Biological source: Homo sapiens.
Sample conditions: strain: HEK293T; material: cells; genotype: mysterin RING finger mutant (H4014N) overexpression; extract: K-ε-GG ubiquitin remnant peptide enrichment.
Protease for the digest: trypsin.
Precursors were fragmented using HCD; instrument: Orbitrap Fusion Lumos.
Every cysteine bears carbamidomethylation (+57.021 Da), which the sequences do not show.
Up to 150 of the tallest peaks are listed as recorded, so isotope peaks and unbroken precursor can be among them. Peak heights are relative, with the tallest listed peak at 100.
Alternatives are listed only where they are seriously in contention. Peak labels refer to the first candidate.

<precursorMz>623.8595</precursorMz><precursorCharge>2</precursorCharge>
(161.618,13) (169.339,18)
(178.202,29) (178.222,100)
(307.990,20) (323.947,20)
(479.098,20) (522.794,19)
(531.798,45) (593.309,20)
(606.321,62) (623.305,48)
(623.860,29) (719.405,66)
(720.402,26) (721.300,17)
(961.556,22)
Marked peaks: 606.321 = y6; 719.405 = y7; 961.556 = y8; 531.798 = y9++; 522.794 = y9-H2O++; 623.860 = prec++; 720.402 = y7 iso1
Call: LATK(gg)LSSSLGR 90%
PTMs: a diglycine remnant of ubiquitin on K4 | Chemical formula: C52H95N17O18 | Monoisotopic mass: 1245.7041 Da | Mass error: +0.3 ppm | Bond coverage: 4 of 10 | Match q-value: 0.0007 | Protein: Rhotekin (RTKN, Q9BST9) | Location: 213-223 | Species: Homo sapiens | Measured neutral mass: 1245.704 Da | Order not shown by the fragments: L1-A2, S6-R11